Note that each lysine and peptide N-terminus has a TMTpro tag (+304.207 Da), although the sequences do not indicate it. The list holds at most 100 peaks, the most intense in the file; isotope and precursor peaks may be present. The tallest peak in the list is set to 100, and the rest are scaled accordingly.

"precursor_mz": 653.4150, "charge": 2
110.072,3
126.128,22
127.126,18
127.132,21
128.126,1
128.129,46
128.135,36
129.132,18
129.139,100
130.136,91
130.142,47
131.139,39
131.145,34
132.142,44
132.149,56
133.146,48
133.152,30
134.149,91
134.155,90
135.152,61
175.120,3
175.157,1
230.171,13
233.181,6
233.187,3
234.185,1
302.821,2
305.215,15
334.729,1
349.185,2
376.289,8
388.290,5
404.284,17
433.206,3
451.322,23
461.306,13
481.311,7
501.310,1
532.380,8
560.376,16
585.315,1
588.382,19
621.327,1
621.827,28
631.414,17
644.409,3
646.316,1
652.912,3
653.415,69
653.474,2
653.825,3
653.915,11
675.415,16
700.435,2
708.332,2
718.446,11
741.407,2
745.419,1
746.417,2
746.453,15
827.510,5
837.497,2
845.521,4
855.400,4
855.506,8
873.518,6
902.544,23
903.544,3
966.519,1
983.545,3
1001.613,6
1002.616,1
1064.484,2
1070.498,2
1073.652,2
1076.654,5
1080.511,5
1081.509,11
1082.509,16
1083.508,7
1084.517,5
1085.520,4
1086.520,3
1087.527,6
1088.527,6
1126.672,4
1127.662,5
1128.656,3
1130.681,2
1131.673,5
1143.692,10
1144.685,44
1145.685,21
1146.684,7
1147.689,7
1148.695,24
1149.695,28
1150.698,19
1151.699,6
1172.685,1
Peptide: VGVASHK
Chance of being right: 0.99
Elemental formula: C46[13C]14H102N12[15N]4O15
Theoretical neutral mass: 1304.8062 Da
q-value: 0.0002
Observed mass: 1304.815 Da
Marked peaks:
reporter ion	129.139
reporter ion	130.136
reporter ion	134.149
reporter ion	134.155
precursor^2	653.415
reporter ion	135.152
reporter ion	132.149
reporter ion	133.146
reporter ion	130.142
reporter ion	128.129
reporter ion	132.142
reporter ion	131.139
reporter ion	128.135
reporter ion	131.145
reporter ion	133.152
y6	902.544
y1	451.322
reporter ion	126.128
reporter ion	127.132
y2	588.382
reporter ion	127.126
reporter ion	129.132
b1	404.284
b4	631.414
y3	675.415
b3	560.376
intact tag	305.215
y4	746.453
b2	461.306
b5	718.446
precursor^2 iso1	653.915
b6	855.506
a1	376.289
a3	532.380
y5-H2O	827.510
y5	845.521
y6 iso1	903.544
precursor-H2O^2	644.409
Imm-H	110.072
b5-H2O	700.435
b6-H2O	837.497
reporter ion	128.126

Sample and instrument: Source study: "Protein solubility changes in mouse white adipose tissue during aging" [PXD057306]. The sample material stems from Mus musculus. Sample conditions: run type: fraction series; material: white adipose tissue; fraction: basic pH reverse phase fraction 34. The digestion used trypsin. Precursors were fragmented using HCD; instrument: Q Exactive HF.